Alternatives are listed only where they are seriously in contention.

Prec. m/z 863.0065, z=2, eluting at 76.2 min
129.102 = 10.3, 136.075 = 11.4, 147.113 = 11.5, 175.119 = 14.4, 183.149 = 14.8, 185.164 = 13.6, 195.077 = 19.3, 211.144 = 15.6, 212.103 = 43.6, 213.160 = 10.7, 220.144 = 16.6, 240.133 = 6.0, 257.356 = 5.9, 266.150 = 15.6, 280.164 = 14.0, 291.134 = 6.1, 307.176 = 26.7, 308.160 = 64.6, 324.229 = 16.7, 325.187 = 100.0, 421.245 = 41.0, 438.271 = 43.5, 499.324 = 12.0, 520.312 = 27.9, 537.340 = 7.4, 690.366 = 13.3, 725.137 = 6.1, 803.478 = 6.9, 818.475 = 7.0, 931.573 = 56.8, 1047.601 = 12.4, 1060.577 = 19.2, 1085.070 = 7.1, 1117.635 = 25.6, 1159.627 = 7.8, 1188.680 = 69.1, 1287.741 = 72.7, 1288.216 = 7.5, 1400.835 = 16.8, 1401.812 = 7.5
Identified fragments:
147.113: y1 +K
499.324: y5
931.573: y8 +IYR
1117.635: y10 +AD
1188.680: y11 +A
1287.741: y12 +V
1400.835: y13 +L
212.103: b2 +NP
325.187: b3 +L
438.271: b4 +L
537.340: b5 +V
129.102: y1-H2O
195.077: b2-NH3
307.176: b3-H2O
308.160: b3-NH3
421.245: b4-NH3
520.312: b5-NH3
183.149: int PL-CO
185.164: int LV-CO
211.144: int PL
213.160: int LV
240.133: int PAA
324.229: int PLL
136.075: Y immonium
Top candidate: NPLLVAADIYRPAAIK (99%)
Mods: none | Molecular formula: C80H133N21O21 | Calculated mass: 1723.9985 Da | Error: -0.0 ppm | Matched intensity: 82% | Order not shown by the fragments: N1-P2, A7-D8, I9-R11, P12-I15

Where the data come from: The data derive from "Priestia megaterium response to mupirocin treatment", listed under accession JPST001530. Source organism: Priestia megaterium NBRC 15308 = ATCC 14581. Experimental condition: strain: NBRC 15308 (ATCC 14581). Cleavage enzyme: trypsin. Measurements were performed with Q Exactive as the instrument.